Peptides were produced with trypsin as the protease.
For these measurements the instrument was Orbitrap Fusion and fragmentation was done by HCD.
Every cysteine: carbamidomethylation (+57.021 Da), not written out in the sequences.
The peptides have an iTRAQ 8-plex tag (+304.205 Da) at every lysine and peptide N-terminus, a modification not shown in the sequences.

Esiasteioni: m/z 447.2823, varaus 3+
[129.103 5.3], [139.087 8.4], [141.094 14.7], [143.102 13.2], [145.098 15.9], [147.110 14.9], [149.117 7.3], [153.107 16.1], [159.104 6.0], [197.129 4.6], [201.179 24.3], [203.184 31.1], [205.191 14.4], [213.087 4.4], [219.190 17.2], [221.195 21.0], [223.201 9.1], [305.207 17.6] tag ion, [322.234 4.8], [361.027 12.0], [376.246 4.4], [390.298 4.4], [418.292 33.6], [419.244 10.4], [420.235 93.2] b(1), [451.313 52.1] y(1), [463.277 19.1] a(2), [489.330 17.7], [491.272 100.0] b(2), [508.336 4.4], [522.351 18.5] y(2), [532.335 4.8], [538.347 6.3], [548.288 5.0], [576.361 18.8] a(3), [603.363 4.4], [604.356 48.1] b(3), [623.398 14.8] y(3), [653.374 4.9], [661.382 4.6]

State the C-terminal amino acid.
That is lysine (K).

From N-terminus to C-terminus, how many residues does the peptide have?
The peptide has 7 residues.

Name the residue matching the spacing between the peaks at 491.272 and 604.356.
It works out to 113.084, which fits leucine or isoleucine (L/I) (residue mass 113.084).

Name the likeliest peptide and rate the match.
DAIITAK (confidence 98%)

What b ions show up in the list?
b1, b2 and b3.

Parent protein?
Fructose-1,6-bisphosphatase isozyme 2 (FBP2, A0A287AY74), residues 102 to 108 (not unique: other genes encoding it, 3).

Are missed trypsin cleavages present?
No site was missed.